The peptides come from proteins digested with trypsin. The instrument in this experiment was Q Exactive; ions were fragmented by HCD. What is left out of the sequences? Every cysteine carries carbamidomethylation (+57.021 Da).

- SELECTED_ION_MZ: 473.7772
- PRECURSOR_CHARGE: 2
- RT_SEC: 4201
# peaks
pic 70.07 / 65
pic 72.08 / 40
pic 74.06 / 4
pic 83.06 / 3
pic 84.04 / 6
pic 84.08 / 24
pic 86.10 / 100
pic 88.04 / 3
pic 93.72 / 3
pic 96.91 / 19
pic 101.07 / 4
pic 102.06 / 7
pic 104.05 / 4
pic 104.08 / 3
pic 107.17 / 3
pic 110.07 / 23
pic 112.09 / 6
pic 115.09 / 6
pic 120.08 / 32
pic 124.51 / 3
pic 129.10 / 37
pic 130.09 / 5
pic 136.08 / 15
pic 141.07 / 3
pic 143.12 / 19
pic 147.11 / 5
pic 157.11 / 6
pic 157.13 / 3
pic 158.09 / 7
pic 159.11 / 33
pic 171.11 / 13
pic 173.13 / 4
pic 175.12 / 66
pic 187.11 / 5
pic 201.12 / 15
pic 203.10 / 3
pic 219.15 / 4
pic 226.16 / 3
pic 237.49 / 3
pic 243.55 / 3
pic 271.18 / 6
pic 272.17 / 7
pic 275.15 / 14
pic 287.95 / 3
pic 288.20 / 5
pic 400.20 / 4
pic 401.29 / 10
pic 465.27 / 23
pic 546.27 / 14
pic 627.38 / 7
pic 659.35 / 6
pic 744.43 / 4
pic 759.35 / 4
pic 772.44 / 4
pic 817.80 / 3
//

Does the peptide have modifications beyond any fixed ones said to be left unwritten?
No modification to report.

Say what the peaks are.
70.07 (Imm-P), 84.04 (Imm-E-H2O), 86.10 (Imm-L/I), 102.06 (Imm-E), 112.09 (Imm-R-NH3), 136.08 (Imm-Y), 157.11 (y1-H2O), 158.09 (y1-NH3), 175.12 (y1), 271.18 (y2-NH3), 288.20 (y2), 400.20 (b3-NH3), 401.29 (y3), 465.27 (prec-NH3^2), 546.27 (b4), 627.38 (y5), 659.35 (b5), 744.43 (a6), 772.44 (b6)

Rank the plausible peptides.
RYPELLR
Conf.: 98%

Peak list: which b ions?
b4, b5 and b6.